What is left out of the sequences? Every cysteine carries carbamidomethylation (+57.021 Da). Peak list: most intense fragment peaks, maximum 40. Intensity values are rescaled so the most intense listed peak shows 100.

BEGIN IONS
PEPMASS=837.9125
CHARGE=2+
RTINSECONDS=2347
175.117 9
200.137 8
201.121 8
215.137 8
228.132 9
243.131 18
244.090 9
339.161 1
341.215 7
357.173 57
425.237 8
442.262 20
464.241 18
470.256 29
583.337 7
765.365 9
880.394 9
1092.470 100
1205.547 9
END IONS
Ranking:
- IQ[+0.9840]NLLPDDSVDSTTR (high)
Mods: deamidation on Q2 | Intensity explained: 95% | Taxon: Homo sapiens | Residues the ladder does not order: I1-Q2, P6-D7, S9-D11, S12-T14
Annotated peaks: 175.117 is y1, 200.137 is int(NL-28), 215.137 is a2, 228.132 is int(NL), 243.131 is b2, 244.090 is int(Q[+0.9840]N), 339.161 is b3-18, 341.215 is int(NLL), 357.173 is b3, 442.262 is a4, 464.241 is y4, 470.256 is b4, 583.337 is b5, 765.365 is y7, 880.394 is y8, 1092.470 is y10, 1205.547 is y11

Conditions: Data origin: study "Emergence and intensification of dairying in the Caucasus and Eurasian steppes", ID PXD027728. The origin of the sample is Homo sapiens. Sample conditions: material: dental calculus. The sample was digested using trypsin. Data were collected on Q Exactive.